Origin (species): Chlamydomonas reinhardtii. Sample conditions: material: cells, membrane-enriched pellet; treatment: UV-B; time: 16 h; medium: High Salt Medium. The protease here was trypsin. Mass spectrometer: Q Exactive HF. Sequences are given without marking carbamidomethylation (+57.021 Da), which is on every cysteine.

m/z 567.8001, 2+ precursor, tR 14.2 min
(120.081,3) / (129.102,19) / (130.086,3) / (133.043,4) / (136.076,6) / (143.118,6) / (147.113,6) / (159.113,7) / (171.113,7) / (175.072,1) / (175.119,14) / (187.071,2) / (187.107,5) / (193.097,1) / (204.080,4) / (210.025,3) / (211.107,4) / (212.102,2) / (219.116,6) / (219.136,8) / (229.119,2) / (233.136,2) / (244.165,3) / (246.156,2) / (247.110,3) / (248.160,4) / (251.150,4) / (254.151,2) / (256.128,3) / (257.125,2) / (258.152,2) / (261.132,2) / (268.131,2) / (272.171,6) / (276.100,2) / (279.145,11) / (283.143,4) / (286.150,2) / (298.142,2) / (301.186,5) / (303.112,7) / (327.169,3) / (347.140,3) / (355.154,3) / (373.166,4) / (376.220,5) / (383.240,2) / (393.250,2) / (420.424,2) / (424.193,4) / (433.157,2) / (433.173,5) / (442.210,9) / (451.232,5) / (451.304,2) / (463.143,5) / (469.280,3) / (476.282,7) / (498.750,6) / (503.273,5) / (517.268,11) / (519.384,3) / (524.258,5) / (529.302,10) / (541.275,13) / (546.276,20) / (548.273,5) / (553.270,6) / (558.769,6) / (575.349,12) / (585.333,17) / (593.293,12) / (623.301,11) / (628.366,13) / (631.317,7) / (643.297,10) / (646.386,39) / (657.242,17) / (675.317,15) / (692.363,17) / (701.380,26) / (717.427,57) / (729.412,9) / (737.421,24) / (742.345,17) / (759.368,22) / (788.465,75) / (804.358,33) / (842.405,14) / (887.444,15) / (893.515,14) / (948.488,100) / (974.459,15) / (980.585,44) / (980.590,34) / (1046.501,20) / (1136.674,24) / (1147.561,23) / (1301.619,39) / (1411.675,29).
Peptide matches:
1. SVCAAAVTTVR, probability 0.99
Elemental formula: C46H83N15O16S; Precursor error: -0.6 ppm; Intensity explained: 32%; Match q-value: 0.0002; Species: Chlamydomonas reinhardtii; Order not fixed by the main ion series: S1-V2, T8-V10
Peaks accounted for:
y1	175.12
y4	476.28
y5	575.35
y6	646.39
y7	717.43
y8	788.47
y9	948.49
b2	187.11
b3	347.14
y6-H2O	628.37
b8-H2O	742.35
a2	159.11
internal CAA	303.11
imm(C(cam))	133.04
Looks chimeric with: VAVQGPTGGKEEGWGAR, 3+, precursor 566.96. Ions: b2 171.11, y2 246.16, y5 546.28, y6 675.32, y7 804.36, y10 1046.50, y13 1301.62